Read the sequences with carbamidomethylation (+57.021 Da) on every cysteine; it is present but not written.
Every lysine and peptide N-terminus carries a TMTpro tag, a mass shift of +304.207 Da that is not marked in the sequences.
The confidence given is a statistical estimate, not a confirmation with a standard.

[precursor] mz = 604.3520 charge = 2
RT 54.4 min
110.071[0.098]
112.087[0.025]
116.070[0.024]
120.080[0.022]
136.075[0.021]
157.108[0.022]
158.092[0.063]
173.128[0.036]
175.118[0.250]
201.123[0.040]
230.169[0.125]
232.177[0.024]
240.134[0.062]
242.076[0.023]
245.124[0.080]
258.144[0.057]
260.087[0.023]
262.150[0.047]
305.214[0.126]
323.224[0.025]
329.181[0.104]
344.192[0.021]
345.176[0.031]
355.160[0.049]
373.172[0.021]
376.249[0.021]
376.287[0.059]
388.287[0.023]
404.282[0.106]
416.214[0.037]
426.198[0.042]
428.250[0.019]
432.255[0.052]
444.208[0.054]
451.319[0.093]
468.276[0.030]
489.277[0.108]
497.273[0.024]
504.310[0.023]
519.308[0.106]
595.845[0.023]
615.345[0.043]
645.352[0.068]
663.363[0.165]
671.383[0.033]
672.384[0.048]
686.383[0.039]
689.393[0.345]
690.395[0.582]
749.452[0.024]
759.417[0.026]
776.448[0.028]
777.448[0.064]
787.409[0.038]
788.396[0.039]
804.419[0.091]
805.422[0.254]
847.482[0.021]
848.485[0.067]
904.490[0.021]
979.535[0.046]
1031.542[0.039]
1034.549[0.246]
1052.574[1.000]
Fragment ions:
imm. R-NH3: 112.087
y1-H2O: 157.108
y1-NH3: 158.092
y1: 175.118
int. GSL-H2O: 240.134
int. N[+0.9840]GS-H2O: 242.076
y2-NH3: 245.124
int. GSL: 258.144
int. N[+0.9840]GS: 260.087
y2: 262.150
intact tag: 305.214
int. GSLA: 329.181
y3-NH3: 344.192
int. N[+0.9840]GSL: 373.172
a1: 376.287
b1: 404.282
y4: 432.255
b2: 519.308
y6-NH3: 615.345
b4-H2O: 645.352
b4: 663.363
y7-H2O: 671.383
y7: 689.393
b5-NH3: 759.417
b5: 776.448
y8: 804.419
b6: 847.482
Best hit: VN[+0.9840]GSLAVSR 0.99
PTMs: deamidation on N2; Theoretical neutral mass: 1206.6893 Da; Matched intensity: 37%; Cleavages seen: 7 of 8; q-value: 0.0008; Residues whose order the peaks leave open: G3-S4

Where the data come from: The biological material was derived from Mus musculus. Experimental condition: material: chondrocytes; extract: total protein (unenriched); fraction: 12. Peptides were produced with trypsin as the protease. Recorded on Orbitrap Fusion Lumos.